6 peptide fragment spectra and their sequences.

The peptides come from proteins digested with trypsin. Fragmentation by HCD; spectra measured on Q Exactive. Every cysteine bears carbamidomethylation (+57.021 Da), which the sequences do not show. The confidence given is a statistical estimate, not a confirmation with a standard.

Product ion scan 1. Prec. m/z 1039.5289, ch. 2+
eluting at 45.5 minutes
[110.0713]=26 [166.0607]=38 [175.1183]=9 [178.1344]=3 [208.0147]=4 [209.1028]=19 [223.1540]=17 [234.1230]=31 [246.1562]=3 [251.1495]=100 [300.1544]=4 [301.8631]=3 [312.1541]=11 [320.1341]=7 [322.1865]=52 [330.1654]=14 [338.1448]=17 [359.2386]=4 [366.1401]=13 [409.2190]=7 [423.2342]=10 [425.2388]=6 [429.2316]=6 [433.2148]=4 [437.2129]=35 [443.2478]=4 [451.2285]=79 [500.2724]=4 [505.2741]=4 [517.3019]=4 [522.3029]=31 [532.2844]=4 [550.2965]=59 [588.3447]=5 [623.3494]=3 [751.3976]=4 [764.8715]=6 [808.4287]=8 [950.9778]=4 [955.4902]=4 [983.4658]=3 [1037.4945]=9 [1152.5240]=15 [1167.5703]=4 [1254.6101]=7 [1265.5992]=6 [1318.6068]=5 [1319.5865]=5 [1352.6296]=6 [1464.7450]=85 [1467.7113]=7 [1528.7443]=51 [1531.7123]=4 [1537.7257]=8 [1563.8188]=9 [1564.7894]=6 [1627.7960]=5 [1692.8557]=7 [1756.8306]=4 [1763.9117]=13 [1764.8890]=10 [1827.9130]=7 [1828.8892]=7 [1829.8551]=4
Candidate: IHAEVPLSEM(+15.99)FGYATQLR (very strong)
Peaks accounted for:
m/z 110.0713: immonium H
m/z 175.1183: y1
m/z 209.1028: internal HA
m/z 223.1540: a2
m/z 251.1495: b2
m/z 300.1544: internal AEV
m/z 312.1541: internal LSE-H2O
m/z 320.1341: internal HAE-H2O
m/z 322.1865: b3
m/z 330.1654: internal LSE
m/z 338.1448: internal HAE
m/z 423.2342: a4
m/z 433.2148: b4-H2O
m/z 437.2129: internal HAEV
m/z 451.2285: b4
m/z 517.3019: y4
m/z 522.3029: a5
m/z 532.2844: b5-H2O
m/z 550.2965: b5
m/z 588.3447: y5
m/z 764.8715: y13^2
m/z 808.4287: y7
m/z 955.4902: y8
m/z 1167.5703: y10-CH4SO
m/z 1254.6101: y11-CH4SO
m/z 1318.6068: y11
m/z 1464.7450: y13-CH4SO
m/z 1528.7443: y13
m/z 1563.8188: y14-CH4SO
m/z 1627.7960: y14
m/z 1692.8557: y15-CH4SO

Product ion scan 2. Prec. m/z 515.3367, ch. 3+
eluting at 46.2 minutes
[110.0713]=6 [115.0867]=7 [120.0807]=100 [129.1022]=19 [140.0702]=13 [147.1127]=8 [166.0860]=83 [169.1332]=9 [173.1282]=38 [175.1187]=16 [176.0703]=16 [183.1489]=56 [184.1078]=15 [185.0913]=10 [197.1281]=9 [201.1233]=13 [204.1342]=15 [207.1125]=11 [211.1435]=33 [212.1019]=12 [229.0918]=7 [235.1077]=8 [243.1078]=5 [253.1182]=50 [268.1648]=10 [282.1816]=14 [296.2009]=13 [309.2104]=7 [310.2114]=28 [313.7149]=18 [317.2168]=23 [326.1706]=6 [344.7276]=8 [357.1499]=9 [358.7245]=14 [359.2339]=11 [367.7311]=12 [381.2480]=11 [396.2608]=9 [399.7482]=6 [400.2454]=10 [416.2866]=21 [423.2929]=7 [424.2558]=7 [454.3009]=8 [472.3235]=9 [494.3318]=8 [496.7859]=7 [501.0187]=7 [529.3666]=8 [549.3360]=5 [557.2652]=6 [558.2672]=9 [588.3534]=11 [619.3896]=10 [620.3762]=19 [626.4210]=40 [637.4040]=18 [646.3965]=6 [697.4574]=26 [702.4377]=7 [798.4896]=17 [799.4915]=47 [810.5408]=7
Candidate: QLKPVAPIAPIVLGK (very strong)
Peaks accounted for:
m/z 129.1022: y1-H2O
m/z 147.1127: y1
m/z 204.1342: y2
m/z 268.1648: internal PVA
m/z 282.1816: internal API
m/z 310.2114: internal PIV
m/z 313.7149: y6^2
m/z 317.2168: y3
m/z 358.7245: b7-H2O^2
m/z 367.7311: b7^2
m/z 381.2480: internal VAPI
m/z 396.2608: internal KPVA
m/z 416.2866: y4
m/z 423.2929: internal PIVL
m/z 454.3009: y9^2
m/z 529.3666: y5
m/z 549.3360: b5-NH3
m/z 619.3896: b6-H2O
m/z 620.3762: b6-NH3
m/z 626.4210: y6
m/z 637.4040: b6
m/z 697.4574: y7
m/z 810.5408: y8

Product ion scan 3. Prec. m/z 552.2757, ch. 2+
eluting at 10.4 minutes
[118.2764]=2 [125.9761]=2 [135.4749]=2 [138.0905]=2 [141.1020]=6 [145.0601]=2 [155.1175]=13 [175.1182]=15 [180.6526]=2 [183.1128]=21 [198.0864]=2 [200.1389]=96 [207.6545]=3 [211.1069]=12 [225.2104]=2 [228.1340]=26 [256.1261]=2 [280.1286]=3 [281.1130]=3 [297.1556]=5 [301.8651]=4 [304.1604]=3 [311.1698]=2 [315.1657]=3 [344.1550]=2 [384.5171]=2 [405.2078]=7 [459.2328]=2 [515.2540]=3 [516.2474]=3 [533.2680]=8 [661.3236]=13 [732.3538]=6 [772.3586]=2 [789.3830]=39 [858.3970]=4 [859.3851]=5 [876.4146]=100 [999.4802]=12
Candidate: NLSGAQQTER (very strong)
Peaks accounted for:
m/z 145.0601: internal SG
m/z 175.1182: y1
m/z 200.1389: a2
m/z 211.1069: b2-NH3
m/z 228.1340: b2
m/z 297.1556: b3-H2O
m/z 304.1604: y2
m/z 315.1657: b3
m/z 344.1550: internal SGAQ
m/z 405.2078: y3
m/z 515.2540: y4-H2O
m/z 533.2680: y4
m/z 661.3236: y5
m/z 772.3586: y7-NH3
m/z 789.3830: y7
m/z 858.3970: y8-H2O
m/z 859.3851: y8-NH3
m/z 876.4146: y8

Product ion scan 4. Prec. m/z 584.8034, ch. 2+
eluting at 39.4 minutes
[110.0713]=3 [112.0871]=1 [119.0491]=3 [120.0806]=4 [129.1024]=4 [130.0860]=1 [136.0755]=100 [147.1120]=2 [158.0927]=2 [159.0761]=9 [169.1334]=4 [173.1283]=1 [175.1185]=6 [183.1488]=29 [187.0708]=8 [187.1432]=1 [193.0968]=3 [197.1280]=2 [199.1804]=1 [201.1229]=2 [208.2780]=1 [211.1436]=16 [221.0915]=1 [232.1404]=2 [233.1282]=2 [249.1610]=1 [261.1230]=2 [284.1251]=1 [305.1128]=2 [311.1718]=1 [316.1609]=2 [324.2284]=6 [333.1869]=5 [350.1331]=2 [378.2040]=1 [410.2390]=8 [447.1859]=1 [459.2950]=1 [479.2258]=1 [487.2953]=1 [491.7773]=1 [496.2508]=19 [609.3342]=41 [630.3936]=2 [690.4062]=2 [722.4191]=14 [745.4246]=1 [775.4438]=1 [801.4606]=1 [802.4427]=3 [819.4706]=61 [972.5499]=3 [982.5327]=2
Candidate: DAYPILYTGR (very strong)
Peaks accounted for:
m/z 112.0871: immonium R-NH3
m/z 136.0755: immonium Y
m/z 158.0927: y1-NH3
m/z 159.0761: a2
m/z 175.1185: y1
m/z 183.1488: internal PI-CO
m/z 187.0708: b2
m/z 211.1436: internal PI
m/z 232.1404: y2
m/z 233.1282: internal YP-CO
m/z 261.1230: internal YP
m/z 316.1609: y3-NH3
m/z 324.2284: internal PIL
m/z 333.1869: y3
m/z 350.1331: b3
m/z 378.2040: internal LYT
m/z 410.2390: y7^2
m/z 447.1859: b4
m/z 479.2258: y4-NH3
m/z 496.2508: y4
m/z 609.3342: y5
m/z 722.4191: y6
m/z 801.4606: y7-H2O
m/z 802.4427: y7-NH3
m/z 819.4706: y7
m/z 982.5327: y8

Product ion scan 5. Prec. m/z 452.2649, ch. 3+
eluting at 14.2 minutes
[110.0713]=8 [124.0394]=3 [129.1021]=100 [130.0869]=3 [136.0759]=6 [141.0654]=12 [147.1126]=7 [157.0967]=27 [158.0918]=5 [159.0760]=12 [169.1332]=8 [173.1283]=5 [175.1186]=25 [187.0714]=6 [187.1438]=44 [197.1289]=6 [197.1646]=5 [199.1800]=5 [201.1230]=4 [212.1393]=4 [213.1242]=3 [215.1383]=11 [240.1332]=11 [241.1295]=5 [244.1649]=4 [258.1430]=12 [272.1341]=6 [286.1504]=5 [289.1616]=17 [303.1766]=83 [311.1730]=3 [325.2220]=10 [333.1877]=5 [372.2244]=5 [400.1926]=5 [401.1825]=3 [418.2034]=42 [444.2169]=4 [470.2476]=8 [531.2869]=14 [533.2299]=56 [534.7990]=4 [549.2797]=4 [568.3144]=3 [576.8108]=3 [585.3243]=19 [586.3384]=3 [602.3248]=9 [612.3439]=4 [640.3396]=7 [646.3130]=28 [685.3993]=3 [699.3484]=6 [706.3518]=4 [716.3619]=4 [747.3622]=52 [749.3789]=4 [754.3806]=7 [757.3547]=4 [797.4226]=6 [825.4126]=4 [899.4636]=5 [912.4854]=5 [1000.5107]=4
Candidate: KIITSLTQHASR (strong)
Peaks accounted for:
m/z 110.0713: immonium H
m/z 158.0918: y1-NH3
m/z 169.1332: b3-H2O^2
m/z 175.1186: y1
m/z 333.1877: y3
m/z 470.2476: y4
m/z 699.3484: y6
m/z 899.4636: y8
m/z 1000.5107: y9

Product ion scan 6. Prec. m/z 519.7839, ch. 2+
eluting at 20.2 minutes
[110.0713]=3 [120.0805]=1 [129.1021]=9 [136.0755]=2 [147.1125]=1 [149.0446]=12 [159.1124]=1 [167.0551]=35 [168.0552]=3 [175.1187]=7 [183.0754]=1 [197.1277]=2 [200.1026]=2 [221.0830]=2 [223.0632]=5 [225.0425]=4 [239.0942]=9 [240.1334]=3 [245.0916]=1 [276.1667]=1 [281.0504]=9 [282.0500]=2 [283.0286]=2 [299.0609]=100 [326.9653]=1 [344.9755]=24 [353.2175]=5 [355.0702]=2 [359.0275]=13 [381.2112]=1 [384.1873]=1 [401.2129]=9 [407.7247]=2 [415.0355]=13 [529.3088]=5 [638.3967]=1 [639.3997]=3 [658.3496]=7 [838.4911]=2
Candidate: (-17.03)-QLGVEKPER (strong)
Peaks accounted for:
m/z 175.1187: y1
m/z 197.1277: a2
m/z 353.2175: a4
m/z 381.2112: b4
m/z 384.1873: y3-NH3
m/z 401.2129: y3
m/z 407.7247: y7^2
m/z 529.3088: y4
m/z 658.3496: y5